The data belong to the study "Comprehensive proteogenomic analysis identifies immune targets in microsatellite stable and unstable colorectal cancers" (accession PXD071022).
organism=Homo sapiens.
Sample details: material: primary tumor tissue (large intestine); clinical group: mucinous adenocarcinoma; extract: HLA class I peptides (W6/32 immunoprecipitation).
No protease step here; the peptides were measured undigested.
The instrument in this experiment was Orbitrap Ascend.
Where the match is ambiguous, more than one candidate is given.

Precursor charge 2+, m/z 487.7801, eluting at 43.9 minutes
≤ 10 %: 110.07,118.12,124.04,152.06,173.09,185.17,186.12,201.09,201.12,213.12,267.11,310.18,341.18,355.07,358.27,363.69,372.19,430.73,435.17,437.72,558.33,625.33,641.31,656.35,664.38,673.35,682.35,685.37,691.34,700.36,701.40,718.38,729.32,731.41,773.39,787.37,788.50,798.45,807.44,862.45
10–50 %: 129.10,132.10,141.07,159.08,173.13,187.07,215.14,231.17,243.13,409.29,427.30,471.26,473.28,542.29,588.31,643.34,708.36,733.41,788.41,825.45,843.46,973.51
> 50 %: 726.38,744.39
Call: GEGKVATTVI
Conf.: firm, 99%
PTMs: none | Chemical formula: C42H75N11O15 | Monoisotopic mass: 973.5444 Da | Precursor error: +1.3 ppm | Explained intensity: 49% | Bond coverage: 7 of 9 | Organism: Homo sapiens | Measured neutral mass: 973.546 Da | Stretches of unproven order: G1-E2, G3-K4
Peak annotations: y_1 = 132.10, a_2 = 159.08, internal AT = 173.09, internal TV-CO = 173.13, internal GK = 186.12, b_2 = 187.07, internal TV = 201.12, y_2 = 231.17, b_8-H2O++ = 363.69, b_4 = 372.19, b_5 = 471.26, b_6 = 542.29, b_7-H2O = 625.33, b_7 = 643.34, b_8-H2O = 726.38, b_8 = 744.39, b_9-H2O = 825.45, b_9 = 843.46